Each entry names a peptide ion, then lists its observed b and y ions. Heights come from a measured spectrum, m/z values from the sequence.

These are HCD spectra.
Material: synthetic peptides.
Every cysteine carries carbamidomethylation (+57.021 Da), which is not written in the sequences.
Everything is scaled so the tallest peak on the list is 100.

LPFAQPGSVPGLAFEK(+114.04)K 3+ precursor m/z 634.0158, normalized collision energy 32
147.113 4 y1
211.144 4 b2
333.184 5 y4++
358.213 3 b3
368.703 2 y5++
389.251 30 y2
425.245 2 y6++
429.250 5 b4
502.282 100 y8++
518.293 18 y3
551.816 2 y9++
557.308 49 b5
654.361 1 b6
665.362 47 y4
672.370 2 y12++
711.382 10 b7
736.399 56 y5
798.414 26 b8
849.483 15 y6
897.483 33 b9
906.504 41 y7
1003.557 68 y8
1051.557 15 b11
1164.641 1 b12
1343.732 1 y12

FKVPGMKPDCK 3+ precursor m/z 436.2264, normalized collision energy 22
147.113 3 y1
260.115 7 y4++
276.171 27 b2
307.143 47 y2
324.163 3 y5++
375.239 23 b3
394.728 5 b7++
418.194 2 y7++
466.720 83 y8++
500.768 39 b9++
516.254 100 y9++
519.223 34 y4
529.313 1 b5
580.302 21 y10++
647.318 3 y5
660.354 9 b6
788.449 1 b7
835.380 2 y7
932.433 4 y8

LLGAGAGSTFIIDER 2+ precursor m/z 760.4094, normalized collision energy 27
175.119 7 y1
227.175 39 b2
284.197 51 b3
304.162 48 y2
355.234 17 b4
412.255 7 b5
419.188 27 y3
483.293 15 b6
532.273 29 y4
540.314 3 b7
554.785 2 y10++
583.296 8 y11++
618.815 6 y12++
627.346 2 b8
645.357 21 y5
647.325 25 y13++
703.867 17 y14++
728.394 2 b9
792.425 27 y6
875.462 5 b10
893.473 29 y7
980.505 27 y8
988.546 4 b11
1037.526 100 y9
1101.630 2 b12
1108.563 29 y10
1165.585 78 y11
1216.657 3 b13
1236.622 13 y12
1293.643 71 y13
1406.727 2 y14

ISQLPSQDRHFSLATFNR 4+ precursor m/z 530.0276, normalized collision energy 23
201.123 17 b2
329.182 7 b3
436.230 4 y3
442.266 1 b4
466.237 1 b12+++
503.932 1 b13+++
527.611 4 b14+++
537.278 12 y4
559.281 33 y14+++
596.976 27 y15+++
608.315 10 y5
624.833 2 y10++
639.662 35 y16+++
668.673 100 y17+++
698.852 4 b12++
721.399 4 y6
746.376 1 y12++
790.913 4 b14++
808.431 4 y7
838.419 36 y14++
894.961 7 y15++

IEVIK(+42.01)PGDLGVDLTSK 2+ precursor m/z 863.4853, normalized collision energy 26
234.145 1 y2
243.134 11 b2
335.193 1 y3
342.202 20 b3
448.277 2 y4
455.286 7 b4
563.304 3 y5
625.392 13 b5
636.346 12 y12++
692.888 3 y13++
719.393 3 y7
742.422 2 y14++
832.477 4 y8
1004.526 4 y10
1101.579 100 y11
1271.684 16 y12
1384.768 5 y13
1483.837 1 y14

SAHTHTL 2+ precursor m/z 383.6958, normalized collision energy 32
132.102 55 y1
159.076 48 b2
233.150 100 y2
267.625 48 b5++
296.135 35 b3
304.661 75 y5++
318.148 52 b6++
370.208 50 y3
397.183 62 b4
471.256 32 y4
534.242 48 b5
608.315 25 y5

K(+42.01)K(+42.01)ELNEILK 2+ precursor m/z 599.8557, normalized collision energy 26
147.113 45 y1
260.197 49 y2
341.218 43 b2
373.281 11 y3
413.719 7 b6++
470.261 27 b3
502.324 5 y4
514.803 85 y8++
583.345 15 b4
616.366 25 y5
729.451 38 y6
826.430 29 b6
858.493 89 y7
939.515 27 b7
1028.599 100 y8
1052.599 29 b8

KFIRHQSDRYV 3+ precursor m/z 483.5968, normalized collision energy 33
118.086 4 y1
341.711 2 b5++
437.251 5 y3
452.717 3 y7++
506.770 1 b8++
530.768 5 y8++
587.310 36 y9++
639.310 5 y5
660.844 100 y10++
767.368 2 y6
904.427 2 y7

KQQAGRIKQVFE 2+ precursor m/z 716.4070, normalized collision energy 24
148.060 2 y1
257.161 4 b2
295.129 8 y2
385.219 2 b3
394.197 3 y3
456.257 2 b4
519.812 22 b9++
522.256 7 y4
569.346 89 b10++
588.330 3 y10++
642.880 100 b11++
650.351 6 y5
652.359 35 y11++
669.379 2 b6
782.463 4 b7
910.558 13 b8
976.557 6 y8
1038.617 3 b9
1047.595 6 y9
1137.685 3 b10
1175.653 14 y10
1303.712 4 y11

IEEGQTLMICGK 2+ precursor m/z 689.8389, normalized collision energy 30
147.113 8 y1
204.134 21 y2
243.134 100 b2
364.165 82 y3
372.177 16 b3
429.198 4 b4
477.249 46 y4
557.257 4 b5
568.776 1 y10++
608.289 64 y5
658.304 5 b6
721.374 33 y6
822.421 60 y7
902.429 3 b8
950.480 11 y8
1007.501 56 y9
1136.544 68 y10
1265.586 17 y11

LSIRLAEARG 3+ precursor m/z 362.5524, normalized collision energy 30
201.123 3 b2
303.178 12 y3
386.725 3 y7++
432.220 3 y4
443.267 21 y8++
486.783 100 y9++
503.257 4 y5
616.341 6 y6

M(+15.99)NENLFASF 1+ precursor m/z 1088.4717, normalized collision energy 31
253.118 7 y2
262.086 62 b2
391.128 48 b3
471.224 17 y4
505.171 77 b4
618.255 100 b5
765.324 13 b6
836.361 5 b7

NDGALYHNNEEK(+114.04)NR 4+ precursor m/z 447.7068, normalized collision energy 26
175.119 6 y1
230.077 25 b2
266.154 5 y3++
287.099 4 b3
289.162 31 y2
358.136 6 b4
385.515 5 y8+++
439.869 100 y9+++
477.564 45 y10+++
500.218 4 b9++
501.243 28 y11+++
509.239 8 y7++
520.250 26 y12+++
531.300 47 y3
558.592 15 y13+++
577.768 31 y8++
659.300 56 y9++
660.342 28 y4
715.842 52 y10++
751.361 12 y11++
771.342 6 b7
779.871 4 y12++
789.385 3 y5
903.428 4 y6
1017.471 6 y7